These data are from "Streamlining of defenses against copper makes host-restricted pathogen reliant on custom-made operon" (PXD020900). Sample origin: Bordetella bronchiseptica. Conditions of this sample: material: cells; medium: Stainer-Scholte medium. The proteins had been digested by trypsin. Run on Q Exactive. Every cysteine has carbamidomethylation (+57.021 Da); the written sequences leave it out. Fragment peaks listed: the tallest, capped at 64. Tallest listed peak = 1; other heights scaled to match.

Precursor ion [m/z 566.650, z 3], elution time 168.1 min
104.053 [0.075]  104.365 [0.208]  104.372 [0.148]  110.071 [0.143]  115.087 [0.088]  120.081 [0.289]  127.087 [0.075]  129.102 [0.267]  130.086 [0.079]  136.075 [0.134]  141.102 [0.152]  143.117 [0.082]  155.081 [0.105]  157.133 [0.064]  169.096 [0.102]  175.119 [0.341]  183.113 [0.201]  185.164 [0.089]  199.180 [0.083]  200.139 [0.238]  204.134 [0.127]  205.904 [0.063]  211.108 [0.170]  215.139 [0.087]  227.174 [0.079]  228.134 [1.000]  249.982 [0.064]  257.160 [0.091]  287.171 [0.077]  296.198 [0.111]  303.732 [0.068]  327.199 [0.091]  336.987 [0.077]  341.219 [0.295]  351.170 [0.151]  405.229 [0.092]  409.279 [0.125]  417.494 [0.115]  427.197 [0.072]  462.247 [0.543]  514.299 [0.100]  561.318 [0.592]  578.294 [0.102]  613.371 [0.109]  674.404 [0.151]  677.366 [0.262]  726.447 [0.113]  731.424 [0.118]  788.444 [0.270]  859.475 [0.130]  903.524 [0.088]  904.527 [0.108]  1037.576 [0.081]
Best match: GKDAILSGPAGGIVGMVR [90%]
Mods: none
Share of listed intensity explained: 29%
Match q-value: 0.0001
Protein: Hydantoinase B/oxoprolinase (L490_2794, A0ABR4RJK1)
Peak assignments:
m/z 561.318: y5
m/z 462.247: y4
m/z 175.119: y1
m/z 788.444: y8
m/z 674.404: y6
m/z 859.475: y9
m/z 731.424: y7
m/z 169.096: b2-NH3
m/z 405.229: y3
m/z 257.160: y2-NH3
m/z 104.053: imm M
Probable co-eluting peptide: LNLLVNIM[+15.9949]GK (2+, m/z 565.83): y2 204.134, b2 228.134, b3 341.219, y3 351.170, y5 578.294, y6 677.366